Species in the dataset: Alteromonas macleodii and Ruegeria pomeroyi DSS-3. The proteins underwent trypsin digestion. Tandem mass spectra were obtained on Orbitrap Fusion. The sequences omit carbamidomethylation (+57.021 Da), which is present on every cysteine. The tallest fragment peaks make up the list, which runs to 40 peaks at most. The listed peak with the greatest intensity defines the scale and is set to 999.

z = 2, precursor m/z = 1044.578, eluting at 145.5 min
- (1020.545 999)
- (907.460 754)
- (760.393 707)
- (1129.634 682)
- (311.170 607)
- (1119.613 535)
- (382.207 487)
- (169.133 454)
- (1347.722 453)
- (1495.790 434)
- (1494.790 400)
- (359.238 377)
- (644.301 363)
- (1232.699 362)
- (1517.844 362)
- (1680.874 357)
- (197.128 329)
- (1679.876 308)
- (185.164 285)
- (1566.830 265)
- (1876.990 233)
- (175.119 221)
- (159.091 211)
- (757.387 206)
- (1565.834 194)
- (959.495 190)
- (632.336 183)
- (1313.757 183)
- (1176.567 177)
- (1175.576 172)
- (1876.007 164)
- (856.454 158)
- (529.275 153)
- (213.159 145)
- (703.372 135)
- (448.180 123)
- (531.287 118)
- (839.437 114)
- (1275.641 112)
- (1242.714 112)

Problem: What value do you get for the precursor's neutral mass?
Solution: A neutral mass of 2087.141 Da follows from (m/z − 1.00728) × 2.

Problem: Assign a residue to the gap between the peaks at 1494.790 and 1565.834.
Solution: The difference is 71.044, which corresponds to alanine (A), residue mass 71.037.

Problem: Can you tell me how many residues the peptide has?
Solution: A total of 20 residues.

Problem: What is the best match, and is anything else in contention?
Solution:
* VIPVNAFDLVLFGATGDLAR: 0.99

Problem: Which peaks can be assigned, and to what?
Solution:
m/z 169.13: int. PV-CO
m/z 175.12: y1
m/z 185.16: a2
m/z 197.13: int. PV
m/z 213.16: b2
m/z 311.17: int. PVN
m/z 359.24: y3
m/z 382.21: int. PVNA
m/z 448.18: int. NAFD
m/z 529.28: int. PVNAF
m/z 531.29: y5
m/z 632.34: y6
m/z 644.30: int. PVNAFD
m/z 703.37: y7
m/z 760.39: y8
m/z 856.45: b8
m/z 907.46: y9
m/z 1020.55: y10
m/z 1119.61: y11
m/z 1232.70: y12
m/z 1347.72: y13
m/z 1494.79: y14
m/z 1495.79: y14 isotope
m/z 1565.83: y15
m/z 1566.83: y15 isotope
m/z 1679.88: y16
m/z 1680.87: y16 isotope
m/z 1876.01: y18

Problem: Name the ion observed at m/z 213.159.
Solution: The signal at m/z 213.159 is annotated b2: the first 2 residues (VI), charge 1+.